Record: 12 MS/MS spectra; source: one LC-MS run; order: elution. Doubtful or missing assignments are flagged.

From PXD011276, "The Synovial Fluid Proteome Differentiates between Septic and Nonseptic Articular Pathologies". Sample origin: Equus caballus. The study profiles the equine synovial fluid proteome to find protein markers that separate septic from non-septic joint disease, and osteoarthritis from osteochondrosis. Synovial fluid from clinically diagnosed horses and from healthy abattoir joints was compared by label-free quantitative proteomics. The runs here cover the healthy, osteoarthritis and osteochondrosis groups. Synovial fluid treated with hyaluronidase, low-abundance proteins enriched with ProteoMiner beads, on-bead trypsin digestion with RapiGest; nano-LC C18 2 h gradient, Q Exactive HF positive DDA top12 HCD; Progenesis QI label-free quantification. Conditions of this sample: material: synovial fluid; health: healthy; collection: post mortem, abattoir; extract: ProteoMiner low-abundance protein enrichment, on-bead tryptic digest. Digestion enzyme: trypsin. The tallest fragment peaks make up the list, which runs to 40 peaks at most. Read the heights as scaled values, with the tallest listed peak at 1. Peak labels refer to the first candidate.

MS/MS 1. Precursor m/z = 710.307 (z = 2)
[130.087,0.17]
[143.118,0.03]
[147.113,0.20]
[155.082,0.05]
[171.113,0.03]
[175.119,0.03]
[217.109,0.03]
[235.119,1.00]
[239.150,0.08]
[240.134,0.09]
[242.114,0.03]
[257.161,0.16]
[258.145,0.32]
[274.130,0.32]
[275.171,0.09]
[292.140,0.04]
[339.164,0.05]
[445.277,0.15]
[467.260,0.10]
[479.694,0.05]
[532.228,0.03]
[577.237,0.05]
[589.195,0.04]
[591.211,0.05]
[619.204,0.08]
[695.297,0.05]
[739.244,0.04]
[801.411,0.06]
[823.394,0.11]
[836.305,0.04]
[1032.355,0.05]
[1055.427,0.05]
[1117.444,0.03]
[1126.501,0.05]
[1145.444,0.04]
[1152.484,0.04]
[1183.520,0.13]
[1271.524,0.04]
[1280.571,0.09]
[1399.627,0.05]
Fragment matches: y1-NH3 = 130.087 | int. GL-CO = 143.118 | y1 = 147.113 | int. PG = 155.082 | int. GL = 171.113 | b2-H2O = 217.109 | b2 = 235.119 | int. PGS = 242.114 | y2-H2O = 257.161 | y2-NH3 = 258.145 | b3-H2O = 274.130 | y2 = 275.171 | b3 = 292.140 | y4 = 445.277 | a6 = 591.211 | b6 = 619.204 | y8 = 801.411 | b11 = 1032.355 | a12 = 1117.444 | b12 = 1145.444
Call: HPGSSEPGSDGLQK with an aluminium ion in place of three protons (+23.958 Da); the site is not settled
How sure: 0.90
Could also be: nothing close

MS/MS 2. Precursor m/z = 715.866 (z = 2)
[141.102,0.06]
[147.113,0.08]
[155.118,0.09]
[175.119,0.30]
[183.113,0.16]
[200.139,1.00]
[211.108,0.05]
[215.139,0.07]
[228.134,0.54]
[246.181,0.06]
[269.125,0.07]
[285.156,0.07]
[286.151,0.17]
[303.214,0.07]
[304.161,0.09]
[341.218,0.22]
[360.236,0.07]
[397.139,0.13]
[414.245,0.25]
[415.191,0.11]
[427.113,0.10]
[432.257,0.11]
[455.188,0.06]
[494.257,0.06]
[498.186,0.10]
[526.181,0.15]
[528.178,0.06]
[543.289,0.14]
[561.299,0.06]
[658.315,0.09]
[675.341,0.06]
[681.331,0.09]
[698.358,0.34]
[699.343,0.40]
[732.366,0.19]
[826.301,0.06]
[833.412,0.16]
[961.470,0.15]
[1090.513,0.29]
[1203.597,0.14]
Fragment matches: none
Call: unidentified

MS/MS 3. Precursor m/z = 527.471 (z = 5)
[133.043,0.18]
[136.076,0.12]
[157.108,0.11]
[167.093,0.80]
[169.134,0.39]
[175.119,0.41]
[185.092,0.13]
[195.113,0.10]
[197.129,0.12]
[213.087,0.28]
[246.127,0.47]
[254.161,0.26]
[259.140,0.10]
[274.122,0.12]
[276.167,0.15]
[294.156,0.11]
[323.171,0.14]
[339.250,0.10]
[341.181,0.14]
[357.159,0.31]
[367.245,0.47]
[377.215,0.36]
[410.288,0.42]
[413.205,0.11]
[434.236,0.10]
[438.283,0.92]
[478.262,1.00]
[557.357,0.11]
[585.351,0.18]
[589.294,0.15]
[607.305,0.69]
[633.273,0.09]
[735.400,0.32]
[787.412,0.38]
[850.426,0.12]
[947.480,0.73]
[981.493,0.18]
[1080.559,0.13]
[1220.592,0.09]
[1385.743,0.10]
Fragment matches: Imm-C(cam) = 133.043 | y1-H2O = 157.108 | int. PV-CO = 169.134 | y1 = 175.119 | int. PD-CO = 185.092 | int. PV = 197.129 | int. PD = 213.087 | int. C(+57.02)L-CO = 246.127 | b2 = 254.161 | y2-NH3 = 259.140 | int. C(+57.02)L = 274.122 | y2 = 276.167 | int. H(+57.02)V = 294.156 | a3 = 339.250 | int. PDK = 341.181 | int. PVC(+57.02) = 357.159 | b3 = 367.245 | y3 = 377.215 | a4 = 410.288 | b4 = 438.283 | y4 = 478.262 | a5 = 557.357 | b5 = 585.351 | y5-H2O = 589.294 | y5 = 607.305 | y6 = 735.400 | b7 = 787.412 | y7 = 850.426 | y8 = 947.480 | b8 = 981.493 | b9 = 1080.559 | y10 = 1220.592
Call: RPIAFSDH(+57.02)VHPVC(+57.02)LPDKETTTR
How sure: 0.75
Could also be: other, 0.25

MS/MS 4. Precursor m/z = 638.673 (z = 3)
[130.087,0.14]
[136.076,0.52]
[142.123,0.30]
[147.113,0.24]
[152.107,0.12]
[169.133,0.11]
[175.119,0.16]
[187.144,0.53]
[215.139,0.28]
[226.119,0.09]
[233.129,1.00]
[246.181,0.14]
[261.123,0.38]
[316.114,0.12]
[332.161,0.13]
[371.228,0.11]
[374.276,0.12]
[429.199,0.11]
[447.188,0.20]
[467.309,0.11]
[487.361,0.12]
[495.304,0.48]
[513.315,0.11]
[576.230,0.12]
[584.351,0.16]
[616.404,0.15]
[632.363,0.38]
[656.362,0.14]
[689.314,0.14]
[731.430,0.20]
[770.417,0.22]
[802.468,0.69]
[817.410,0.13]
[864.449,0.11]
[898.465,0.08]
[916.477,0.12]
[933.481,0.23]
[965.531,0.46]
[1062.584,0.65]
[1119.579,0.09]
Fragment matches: Imm-Y = 136.076 | y1 = 175.119 | a4 = 467.309 | b4 = 495.304 | y4 = 513.315 | y5 = 584.351 | b5 = 632.363 | y7 = 770.417 | b7-H2O = 864.449 | y8 = 933.481 | y10 = 1119.579
Call: (+57.02)-RPAIHYSVYGEAPQIR
How sure: 0.60
Could also be: other, 0.40

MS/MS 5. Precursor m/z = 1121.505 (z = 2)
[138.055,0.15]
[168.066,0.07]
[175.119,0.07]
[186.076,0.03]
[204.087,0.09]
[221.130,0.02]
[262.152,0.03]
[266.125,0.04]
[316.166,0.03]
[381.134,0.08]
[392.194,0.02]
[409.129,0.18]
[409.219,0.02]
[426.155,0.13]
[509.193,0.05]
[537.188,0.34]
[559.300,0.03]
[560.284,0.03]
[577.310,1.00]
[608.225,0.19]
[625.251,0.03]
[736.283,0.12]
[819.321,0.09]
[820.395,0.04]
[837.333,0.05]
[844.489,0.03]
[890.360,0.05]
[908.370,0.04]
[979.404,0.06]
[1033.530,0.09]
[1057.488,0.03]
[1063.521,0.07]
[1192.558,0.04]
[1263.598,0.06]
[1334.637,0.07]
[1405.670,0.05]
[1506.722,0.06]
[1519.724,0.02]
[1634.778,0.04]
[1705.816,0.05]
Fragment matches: y1 = 175.119 | y2 = 262.152 | int. QH = 266.125 | int. PAF = 316.166 | y3-NH3 = 392.194 | b3-NH3 = 409.129 | y3 = 409.219 | b3 = 426.155 | a4 = 509.193 | b4 = 537.188 | y5-H2O = 559.300 | y5-NH3 = 560.284 | y5 = 577.310 | b5 = 608.225 | b6 = 736.283 | b7-H2O = 819.321 | y8 = 820.395 | b7 = 837.333 | b8-H2O = 890.360 | b8 = 908.370 | b9 = 979.404 | y11 = 1063.521 | y12 = 1192.558 | y13 = 1263.598 | y14 = 1334.637 | y15 = 1405.670 | y16 = 1506.722 | y17 = 1634.778 | y18 = 1705.816
Call: C(+57.02)QHQ(-17.03)AQTAAAEGSVAGDPAFSR
How sure: 0.60
Could also be: C(+57.02)Q(-17.03)HQAQTAAAEGSVAGDPAFSR, 0.15; other, 0.25
Too few site-determining ions to place the modification firmly.

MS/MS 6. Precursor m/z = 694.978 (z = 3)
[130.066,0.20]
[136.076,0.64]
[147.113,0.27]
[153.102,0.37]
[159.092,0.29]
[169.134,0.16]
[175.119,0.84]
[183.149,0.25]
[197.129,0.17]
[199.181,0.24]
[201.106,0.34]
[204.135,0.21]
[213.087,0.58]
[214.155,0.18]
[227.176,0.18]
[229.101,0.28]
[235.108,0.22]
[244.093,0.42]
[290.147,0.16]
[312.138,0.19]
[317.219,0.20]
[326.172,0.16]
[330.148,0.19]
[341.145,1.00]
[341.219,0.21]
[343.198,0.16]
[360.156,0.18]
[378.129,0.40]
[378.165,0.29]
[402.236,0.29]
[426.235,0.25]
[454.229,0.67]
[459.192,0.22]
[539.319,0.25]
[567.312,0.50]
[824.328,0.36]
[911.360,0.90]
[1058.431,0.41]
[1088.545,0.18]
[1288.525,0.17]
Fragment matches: y1 = 175.119 | a2 = 183.149 | y2 = 290.147 | int. PMT-H2O = 312.138 | b3 = 326.172 | int. PMT = 330.148 | int. PDQ = 341.145 | int. TEF-H2O = 360.156 | int. TEF = 378.165 | a4 = 426.235 | b4 = 454.229 | int. PMTE = 459.192 | a5 = 539.319 | b5 = 567.312 | y7 = 824.328 | y8 = 911.360 | y9 = 1058.431 | y11 = 1288.525
Call: LPDQLPMTEFSEGD(-18.01)NHDR
How sure: 0.60
Could also be: LPDQLPMTEFSE(-18.01)GDNHDR, 0.20; LPDQLPMTEFSEGDNHD(-18.01)R, 0.05; other, 0.15
Too few site-determining ions to place the modification firmly.
Protein match: Clusterin (CLU, Q29482)

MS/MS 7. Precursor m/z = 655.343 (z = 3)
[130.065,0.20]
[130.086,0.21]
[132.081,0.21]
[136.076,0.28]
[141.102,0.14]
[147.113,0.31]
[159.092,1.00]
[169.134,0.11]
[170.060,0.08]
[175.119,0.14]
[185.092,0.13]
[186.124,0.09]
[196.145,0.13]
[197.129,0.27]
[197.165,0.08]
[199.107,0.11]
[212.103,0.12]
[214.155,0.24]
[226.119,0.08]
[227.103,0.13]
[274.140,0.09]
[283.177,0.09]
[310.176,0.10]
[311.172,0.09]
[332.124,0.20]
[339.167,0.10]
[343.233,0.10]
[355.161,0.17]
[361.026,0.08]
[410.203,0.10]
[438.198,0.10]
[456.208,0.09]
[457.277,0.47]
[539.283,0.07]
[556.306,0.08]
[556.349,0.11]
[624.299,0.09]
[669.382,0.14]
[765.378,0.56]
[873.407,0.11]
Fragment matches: y1-NH3 = 130.086 | Imm-Y = 136.076 | y1 = 147.113 | Imm-W = 159.092 | b1 = 186.124 | int. PE-CO = 199.107 | int. PE = 227.103 | y2 = 310.176 | int. PEQ = 355.161 | int. PEQT = 456.208 | y4 = 539.283 | b4 = 556.306 | y6 = 765.378
Call: (+57.02)-KQIEILSGSWPEQTYK
How sure: 0.30
Could also be: K(+57.02)QIEILSGSWPEQTYK, 0.05; other, 0.65
Too few site-determining ions to place the modification firmly.

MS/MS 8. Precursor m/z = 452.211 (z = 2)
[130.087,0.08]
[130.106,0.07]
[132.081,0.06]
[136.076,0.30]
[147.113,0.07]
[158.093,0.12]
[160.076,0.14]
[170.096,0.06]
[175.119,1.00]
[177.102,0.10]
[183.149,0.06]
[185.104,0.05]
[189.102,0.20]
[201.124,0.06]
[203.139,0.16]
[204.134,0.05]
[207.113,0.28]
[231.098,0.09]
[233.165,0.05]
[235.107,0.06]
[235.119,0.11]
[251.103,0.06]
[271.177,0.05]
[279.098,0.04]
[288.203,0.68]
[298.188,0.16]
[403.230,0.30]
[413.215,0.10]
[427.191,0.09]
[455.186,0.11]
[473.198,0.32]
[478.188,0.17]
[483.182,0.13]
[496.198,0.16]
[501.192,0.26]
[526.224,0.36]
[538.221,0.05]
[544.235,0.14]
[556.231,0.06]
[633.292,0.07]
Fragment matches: y1-NH3 = 158.093 | y1 = 175.119 | a2 = 207.113 | b2 = 235.107 | y2-NH3 = 271.177 | y2 = 288.203 | y3 = 403.230 | a4 = 473.198 | b4-H2O = 483.182 | b4 = 501.192 | y4-H2O = 538.221 | y4 = 556.231
Call: SFLEDLR plus an aluminium ion in place of three protons (+23.958 Da), site not determined
How sure: 0.90
Could also be: nothing close

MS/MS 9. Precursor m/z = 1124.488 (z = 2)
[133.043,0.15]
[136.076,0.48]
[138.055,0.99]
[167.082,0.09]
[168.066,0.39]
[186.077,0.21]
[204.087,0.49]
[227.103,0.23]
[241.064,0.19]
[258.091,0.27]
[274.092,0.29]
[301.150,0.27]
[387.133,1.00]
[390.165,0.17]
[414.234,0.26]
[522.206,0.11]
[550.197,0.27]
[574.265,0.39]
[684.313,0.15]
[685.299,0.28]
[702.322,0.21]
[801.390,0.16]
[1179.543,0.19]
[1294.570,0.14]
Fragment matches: a1 = 133.043 | Imm-Y = 136.076 | int. PE = 227.103 | b2 = 258.091 | y3 = 301.150 | b3 = 387.133 | int. PEY = 390.165 | y4 = 414.234 | b4 = 550.197 | y5 = 574.265 | y6-NH3 = 685.299 | y6 = 702.322 | y7 = 801.390 | y11 = 1179.543 | y12 = 1294.570
Call: C(+57.02)PEYYQLDGSSFVQC(+57.02)IN(-17.03)GK
How sure: 0.75
Could also be: other, 0.25

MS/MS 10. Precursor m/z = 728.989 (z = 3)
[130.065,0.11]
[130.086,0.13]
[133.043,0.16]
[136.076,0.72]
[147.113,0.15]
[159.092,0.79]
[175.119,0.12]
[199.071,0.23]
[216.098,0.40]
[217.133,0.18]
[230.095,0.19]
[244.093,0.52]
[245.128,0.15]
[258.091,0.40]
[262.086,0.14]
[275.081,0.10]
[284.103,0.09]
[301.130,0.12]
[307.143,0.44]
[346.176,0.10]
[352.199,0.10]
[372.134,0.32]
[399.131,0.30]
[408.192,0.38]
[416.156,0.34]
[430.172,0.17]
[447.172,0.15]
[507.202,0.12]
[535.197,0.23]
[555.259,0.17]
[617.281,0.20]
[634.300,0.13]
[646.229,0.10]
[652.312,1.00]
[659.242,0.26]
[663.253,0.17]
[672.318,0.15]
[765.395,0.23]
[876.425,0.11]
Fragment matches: y1-NH3 = 130.086 | Imm-C(cam) = 133.043 | Imm-Y = 136.076 | y1 = 147.113 | Imm-W = 159.092 | a2 = 216.098 | int. PF-CO = 217.133 | int. PC(+57.02)-CO = 230.095 | b2 = 244.093 | int. PF = 245.128 | int. PC(+57.02) = 258.091 | int. TC(+57.02) = 262.086 | int. C(+57.02)N = 275.081 | int. WN = 301.130 | y2 = 307.143 | int. PFT = 346.176 | int. PC(+57.02)N = 372.134 | y3 = 408.192 | int. WND = 416.156 | b3 = 430.172 | int. PC(+57.02)NY = 535.197 | y4 = 555.259 | y5-H2O = 634.300 | y5 = 652.312 | b5 = 659.242 | int. PC(+57.02)NYQ = 663.253 | y6 = 765.395 | y7-NH3 = 876.425
Call: (+57.02)-GEWNDVPC(+57.02)NYQLPFTC(+57.02)K
How sure: 0.70
Could also be: other, 0.30

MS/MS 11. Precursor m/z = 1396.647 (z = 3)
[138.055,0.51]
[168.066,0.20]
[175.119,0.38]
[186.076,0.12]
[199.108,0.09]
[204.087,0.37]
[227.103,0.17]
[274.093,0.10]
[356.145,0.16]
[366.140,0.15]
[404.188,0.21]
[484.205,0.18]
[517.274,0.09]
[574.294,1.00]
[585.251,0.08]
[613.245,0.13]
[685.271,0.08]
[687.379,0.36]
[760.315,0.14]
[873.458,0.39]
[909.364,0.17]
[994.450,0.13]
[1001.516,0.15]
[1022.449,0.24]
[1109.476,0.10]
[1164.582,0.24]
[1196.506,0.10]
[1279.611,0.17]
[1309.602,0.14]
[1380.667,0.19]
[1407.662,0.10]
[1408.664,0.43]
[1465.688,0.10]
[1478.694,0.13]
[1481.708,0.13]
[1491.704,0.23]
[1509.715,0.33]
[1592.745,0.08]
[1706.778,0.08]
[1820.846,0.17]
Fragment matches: y1 = 175.119 | int. TP = 199.108 | int. PE = 227.103 | int. PEE = 356.145 | y3 = 404.188 | int. PEEQ = 484.205 | y4 = 517.274 | y5 = 574.294 | int. PEEQE = 613.245 | b5 = 685.271 | y6 = 687.379 | int. PEEQEF = 760.315 | y7 = 873.458 | b7 = 909.364 | a8 = 994.450 | y8 = 1001.516 | b8 = 1022.449 | b9 = 1109.476 | y9 = 1164.582 | b10 = 1196.506 | y10 = 1279.611 | b11 = 1309.602 | a12 = 1380.667 | y11 = 1407.662 | b12 = 1408.664 | y12 = 1478.694 | a13 = 1481.708 | b13-H2O = 1491.704 | b13 = 1509.715 | y13 = 1592.745 | y14 = 1706.778 | y15 = 1820.846
Call: C(+57.02)REQ(-17.03)QSHLSSIVTPEEQEFVNNNAQDYQWIGLNDR
How sure: 0.35
Could also be: C(+57.02)REQQ(-17.03)SHLSSIVTPEEQEFVNNNAQDYQWIGLNDR, 0.35; other, 0.30
Too few site-determining ions to place the modification firmly.

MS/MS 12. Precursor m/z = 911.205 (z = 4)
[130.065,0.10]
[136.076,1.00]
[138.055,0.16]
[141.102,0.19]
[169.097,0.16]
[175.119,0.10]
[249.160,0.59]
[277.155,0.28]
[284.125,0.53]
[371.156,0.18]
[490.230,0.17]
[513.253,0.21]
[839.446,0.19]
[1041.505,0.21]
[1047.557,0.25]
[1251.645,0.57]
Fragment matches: Imm-Y = 136.076 | int. PA-CO = 141.102 | int. PA = 169.097 | y1 = 175.119 | a2 = 249.160 | b2 = 277.155 | int. PAD = 284.125 | int. PADS = 371.156 | y4 = 513.253 | y7 = 839.446 | y9 = 1041.505 | y11 = 1251.645
Call: YLESLDLSHNGLAALPADSFTSSPLSDVNLSHNR with an M+1 precursor
How sure: 0.55
Could also be: other, 0.45